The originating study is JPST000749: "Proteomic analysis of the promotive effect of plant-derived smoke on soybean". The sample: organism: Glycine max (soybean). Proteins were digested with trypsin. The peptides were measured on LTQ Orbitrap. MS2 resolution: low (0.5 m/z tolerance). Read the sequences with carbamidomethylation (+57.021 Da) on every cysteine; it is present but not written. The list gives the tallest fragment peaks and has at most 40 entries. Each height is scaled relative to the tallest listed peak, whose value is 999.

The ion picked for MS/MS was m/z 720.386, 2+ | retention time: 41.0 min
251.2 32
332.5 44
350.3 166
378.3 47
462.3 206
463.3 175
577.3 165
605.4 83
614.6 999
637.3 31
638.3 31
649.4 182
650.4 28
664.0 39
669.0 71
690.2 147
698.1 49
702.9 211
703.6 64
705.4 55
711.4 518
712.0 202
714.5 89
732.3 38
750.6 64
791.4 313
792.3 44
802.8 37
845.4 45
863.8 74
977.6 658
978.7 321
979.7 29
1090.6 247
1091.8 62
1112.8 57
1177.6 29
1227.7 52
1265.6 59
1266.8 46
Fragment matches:
462.3: y4+
577.3: y5+ +D
690.2: y6+ +L
791.4: y7+ +T
977.6: y8+ +W
1090.6: y9+ +L
1227.7: y10+ +H
614.6: y10++
664.0: y11++ +V
350.3: b3+ +LVH
649.4: b5+ +LW
750.6: b6+ +T
863.8: b7+ +L
1265.6: b11+
605.4: y10-H2O++
732.3: b6-H2O+
711.4: prec-H2O++
650.4: b5+ isotope
792.3: y7+ isotope
1091.8: y9+ isotope
1266.8: b11+ isotope
Potential peptides:
1) LVHLWTLDSAER - 0.99
Modifications: none
Elemental formula: C65H102N18O19
Cleavages seen: 9 of 11
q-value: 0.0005